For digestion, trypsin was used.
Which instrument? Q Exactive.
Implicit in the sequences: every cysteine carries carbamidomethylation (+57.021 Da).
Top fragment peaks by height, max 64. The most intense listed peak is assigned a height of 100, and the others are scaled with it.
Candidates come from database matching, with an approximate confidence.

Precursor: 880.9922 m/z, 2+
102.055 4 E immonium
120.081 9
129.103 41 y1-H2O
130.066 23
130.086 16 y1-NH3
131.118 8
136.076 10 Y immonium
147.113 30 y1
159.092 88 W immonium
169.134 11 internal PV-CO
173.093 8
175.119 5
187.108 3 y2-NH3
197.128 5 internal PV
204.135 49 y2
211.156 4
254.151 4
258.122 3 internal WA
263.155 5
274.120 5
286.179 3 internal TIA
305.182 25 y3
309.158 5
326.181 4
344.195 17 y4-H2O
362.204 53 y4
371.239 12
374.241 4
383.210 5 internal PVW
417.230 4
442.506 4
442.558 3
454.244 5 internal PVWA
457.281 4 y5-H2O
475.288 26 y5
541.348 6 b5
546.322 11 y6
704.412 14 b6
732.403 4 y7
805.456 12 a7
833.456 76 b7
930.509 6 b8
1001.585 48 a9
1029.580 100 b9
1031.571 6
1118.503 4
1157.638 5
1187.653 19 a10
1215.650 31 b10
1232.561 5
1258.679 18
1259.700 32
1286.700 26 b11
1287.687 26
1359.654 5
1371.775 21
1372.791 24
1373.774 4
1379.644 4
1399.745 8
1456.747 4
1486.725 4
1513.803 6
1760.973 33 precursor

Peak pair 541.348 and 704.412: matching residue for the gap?
It works out to 163.064, which fits tyrosine (Y) (residue mass 163.063).

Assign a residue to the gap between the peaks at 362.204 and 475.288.
The gap amounts to 113.084; the matching residue is leucine or isoleucine (L/I) at residue mass 113.084.

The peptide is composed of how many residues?
16 amino acid residues.

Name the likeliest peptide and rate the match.
- RVTIAYEPVWAIGTGK (prob. 99%)

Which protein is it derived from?
Triosephosphate isomerase (tpiA, A0A0B7GU76, Treponema phagedenis), residues 160 to 175; the same sequence is also encoded elsewhere (other genes: 1).

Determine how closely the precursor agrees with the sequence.
From the calculated m/z, 880.9883, an error of +4.4 ppm follows.

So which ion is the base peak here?
mz=1029.580; ion=b9; description=the first 9 residues (RVTIAYEPV), charge 1+

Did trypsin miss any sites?
Cleavage was missed after R1, for a total of 1.